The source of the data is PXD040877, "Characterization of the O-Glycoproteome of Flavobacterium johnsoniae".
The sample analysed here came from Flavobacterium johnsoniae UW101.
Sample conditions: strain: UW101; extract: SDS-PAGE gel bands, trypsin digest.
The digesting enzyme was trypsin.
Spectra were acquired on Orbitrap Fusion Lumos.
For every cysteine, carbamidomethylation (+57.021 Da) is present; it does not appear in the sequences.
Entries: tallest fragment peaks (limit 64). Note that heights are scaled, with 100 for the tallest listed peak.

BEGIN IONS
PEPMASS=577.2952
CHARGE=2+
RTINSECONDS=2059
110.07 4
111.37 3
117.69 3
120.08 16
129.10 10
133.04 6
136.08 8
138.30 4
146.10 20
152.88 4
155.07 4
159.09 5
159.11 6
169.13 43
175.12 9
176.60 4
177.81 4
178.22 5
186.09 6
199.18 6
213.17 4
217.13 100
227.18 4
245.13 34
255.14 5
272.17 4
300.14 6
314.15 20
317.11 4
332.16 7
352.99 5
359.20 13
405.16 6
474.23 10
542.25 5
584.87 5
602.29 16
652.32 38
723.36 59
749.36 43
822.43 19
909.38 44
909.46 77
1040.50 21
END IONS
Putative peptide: IMSVAGAYWR
Posterior probability: 99%
Modifications: none
Formula: C53H80N14O13S
Monoisotopic mass: 1152.5750 Da
Mass error: +0.7 ppm
Backbone bonds with an ion: 6 of 9
Protein's organism: Flavobacterium johnsoniae
Interpreted peaks:
| m/z | ion |
|---|---|
| 175.12 | y1 |
| 652.32 | y5 |
| 723.36 | y6 |
| 822.43 | y7 |
| 909.46 | y8 |
| 1040.50 | y9 |
| 245.13 | b2 |
| 332.16 | b3 |
| 314.15 | b3-H2O |
| 217.13 | a2 |
| 136.08 | imm(Y) |
| 159.09 | imm(W) |